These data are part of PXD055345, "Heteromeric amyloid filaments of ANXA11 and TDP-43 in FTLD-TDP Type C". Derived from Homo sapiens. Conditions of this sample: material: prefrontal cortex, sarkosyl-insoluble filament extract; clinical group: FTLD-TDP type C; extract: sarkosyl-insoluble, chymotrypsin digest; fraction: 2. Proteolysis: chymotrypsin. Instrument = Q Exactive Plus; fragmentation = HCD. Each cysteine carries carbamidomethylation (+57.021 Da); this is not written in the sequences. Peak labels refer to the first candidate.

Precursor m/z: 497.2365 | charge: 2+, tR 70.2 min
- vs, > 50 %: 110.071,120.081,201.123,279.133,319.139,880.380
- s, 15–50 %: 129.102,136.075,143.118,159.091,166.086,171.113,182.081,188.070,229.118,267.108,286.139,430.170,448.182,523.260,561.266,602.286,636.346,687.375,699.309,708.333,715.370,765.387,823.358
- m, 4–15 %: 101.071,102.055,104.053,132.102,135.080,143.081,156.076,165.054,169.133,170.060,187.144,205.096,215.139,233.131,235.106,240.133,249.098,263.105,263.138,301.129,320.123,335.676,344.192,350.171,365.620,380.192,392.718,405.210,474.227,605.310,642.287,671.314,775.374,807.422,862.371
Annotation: 102.055 -> imm(E) | 110.071 -> imm(H) | 120.081 -> imm(F) | 136.075 -> imm(Y) | 143.118 -> a2 | 171.113 -> b2 | 182.081 -> y1 | 249.098 -> internal-EH-H2O | 267.108 -> internal-EH | 286.139 -> b3 | 301.129 -> y2-H2O | 319.139 -> y2 | 320.123 -> internal-GDF | 380.192 -> internal-IEH | 430.170 -> y3-H2O | 448.182 -> y3 | 561.266 -> y4 | 708.333 -> y5 | 823.358 -> y6 | 862.371 -> y7-H2O | 880.380 -> y7
First choice: LGDFIEHY
Match probability: 99%
Elemental formula: C47H64N10O14 | Calculated mass: 992.4603 Da | Mass error: -1.9 ppm | Cleavages seen: 7 of 7